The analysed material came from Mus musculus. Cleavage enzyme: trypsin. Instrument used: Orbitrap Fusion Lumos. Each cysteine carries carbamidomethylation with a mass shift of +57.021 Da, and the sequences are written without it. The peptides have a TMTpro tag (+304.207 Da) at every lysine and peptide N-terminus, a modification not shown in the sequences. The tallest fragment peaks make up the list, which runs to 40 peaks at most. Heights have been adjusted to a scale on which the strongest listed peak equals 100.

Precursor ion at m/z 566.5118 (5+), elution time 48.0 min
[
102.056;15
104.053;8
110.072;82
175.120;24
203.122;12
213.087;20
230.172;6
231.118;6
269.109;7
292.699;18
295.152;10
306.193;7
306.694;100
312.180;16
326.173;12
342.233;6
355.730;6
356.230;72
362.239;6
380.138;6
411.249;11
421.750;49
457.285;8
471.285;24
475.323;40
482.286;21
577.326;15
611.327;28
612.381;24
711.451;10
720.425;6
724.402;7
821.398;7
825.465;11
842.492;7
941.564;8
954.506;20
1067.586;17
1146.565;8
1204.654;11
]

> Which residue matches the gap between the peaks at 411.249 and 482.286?
Here the gap is 71.037, a match for alanine (A) with its residue mass of 71.037.

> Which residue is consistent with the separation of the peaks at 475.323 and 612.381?
It works out to 137.058, which fits histidine (H) (residue mass 137.059).

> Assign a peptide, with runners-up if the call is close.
{"GLHVMVPDIVQMHIETLEAVHR": 0.99}

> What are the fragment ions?
102.056 -> imm(E); 104.053 -> imm(M); 110.072 -> imm(H); 175.120 -> y1; 203.122 -> internal VM-CO; 213.087 -> internal PD; 231.118 -> internal VM; 269.109 -> internal MH; 295.152 -> y2-NH3; 306.694 -> b3 2+; 312.180 -> y2; 326.173 -> internal PDI; 356.230 -> b4 2+; 362.239 -> b1; 411.249 -> y3; 421.750 -> b5 2+; 471.285 -> b6 2+; 475.323 -> b2; 482.286 -> y4; 577.326 -> b8 2+; 611.327 -> y5; 612.381 -> b3; 711.451 -> b4; 825.465 -> y7; 842.492 -> b5; 941.564 -> b6; 954.506 -> y8; 1067.586 -> y9; 1204.654 -> y10

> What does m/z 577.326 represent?
m/z 577.326 corresponds to b8 2+, i.e. the first 8 residues (GLHVMVPD), charge 2+.